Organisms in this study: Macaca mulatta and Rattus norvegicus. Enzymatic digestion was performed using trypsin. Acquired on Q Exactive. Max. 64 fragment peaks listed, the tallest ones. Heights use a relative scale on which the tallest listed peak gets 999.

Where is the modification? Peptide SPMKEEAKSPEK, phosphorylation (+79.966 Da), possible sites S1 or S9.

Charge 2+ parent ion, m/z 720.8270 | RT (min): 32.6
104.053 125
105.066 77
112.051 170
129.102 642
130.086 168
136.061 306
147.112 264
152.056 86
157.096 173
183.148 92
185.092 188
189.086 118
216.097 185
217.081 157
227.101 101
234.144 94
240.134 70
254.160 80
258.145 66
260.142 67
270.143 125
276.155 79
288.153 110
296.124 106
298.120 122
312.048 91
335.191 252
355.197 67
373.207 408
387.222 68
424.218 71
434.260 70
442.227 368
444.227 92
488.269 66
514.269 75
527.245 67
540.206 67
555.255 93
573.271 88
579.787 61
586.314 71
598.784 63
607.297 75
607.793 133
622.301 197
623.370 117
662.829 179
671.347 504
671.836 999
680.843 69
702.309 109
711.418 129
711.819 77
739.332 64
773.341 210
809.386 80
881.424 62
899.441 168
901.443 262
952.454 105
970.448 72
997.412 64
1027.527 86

The modification is located at S9, i.e. SPMKEEAKS(+79.97)PEK. It is S9, and not S1, that fits b(2) at 185.092, b(7) at 773.341 and b(8) at 901.443.

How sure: secure
Fragment annotation: 104.053: Imm-M, 129.102: y(1)-H2O, 130.086: y(1)-NH3, 147.112: y(1), 157.096: a(2), 185.092: b(2), 227.101: int. PE, 258.145: y(2)-H2O, 260.142: int. MK, 276.155: y(2), 298.120: b(3)-H2O, 355.197: y(3)-H2O, 373.207: y(3), 442.227: y(4)-H3PO4, 444.227: b(4), 514.269: y(9)-H3PO4²⁺, 540.206: y(4), 555.255: b(5)-H2O, 573.271: b(5), 579.787: y(10)-H3PO4²⁺, 598.784: b(11)-H3PO4²⁺, 671.836: precursor-H3PO4²⁺, 702.309: b(6), 711.819: precursor-H2O²⁺, 739.332: y(6), 773.341: b(7), 899.441: y(8)-H3PO4, 901.443: b(8), 997.412: y(8), 1027.527: y(9)-H3PO4